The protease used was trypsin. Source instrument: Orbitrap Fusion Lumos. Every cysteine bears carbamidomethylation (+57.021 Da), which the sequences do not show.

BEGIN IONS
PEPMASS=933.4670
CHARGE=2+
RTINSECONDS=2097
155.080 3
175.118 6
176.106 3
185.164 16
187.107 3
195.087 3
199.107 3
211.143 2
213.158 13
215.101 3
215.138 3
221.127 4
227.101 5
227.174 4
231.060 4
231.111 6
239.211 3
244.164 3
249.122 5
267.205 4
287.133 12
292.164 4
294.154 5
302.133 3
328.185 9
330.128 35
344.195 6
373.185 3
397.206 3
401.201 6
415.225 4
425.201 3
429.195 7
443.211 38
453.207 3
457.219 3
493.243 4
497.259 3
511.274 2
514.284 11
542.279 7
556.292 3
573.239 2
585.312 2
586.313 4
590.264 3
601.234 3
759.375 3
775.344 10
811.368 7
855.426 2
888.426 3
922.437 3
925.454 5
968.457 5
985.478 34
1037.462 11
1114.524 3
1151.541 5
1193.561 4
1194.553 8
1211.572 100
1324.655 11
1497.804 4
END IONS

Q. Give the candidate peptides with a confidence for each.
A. LVDDVIPEPLGGAHYDR
P(correct): 99%
Close rivals: none

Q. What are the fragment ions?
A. 175.118 -> y1 | 453.207 -> y3 | 590.264 -> y4 | 775.344 -> y7 | 888.426 -> y8 | 985.478 -> y9 | 493.243 -> y9++ | 1114.524 -> y10 | 1211.572 -> y11 | 1324.655 -> y12 | 213.158 -> b2 | 328.185 -> b3 | 443.211 -> b4 | 542.279 -> b5 | 573.239 -> y4-NH3 | 968.457 -> y9-NH3 | 1193.561 -> y11-H2O | 1194.553 -> y11-NH3 | 425.201 -> b4-H2O | 185.164 -> a2 | 514.284 -> a5 | 187.107 -> int VD-CO | 199.107 -> int PE-CO | 211.143 -> int IP | 215.101 -> int VD | 227.101 -> int PE | 231.060 -> int DD | 330.128 -> int VDD | 397.206 -> int EPLG | 429.195 -> int VDDV

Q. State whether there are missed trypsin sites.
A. It has none.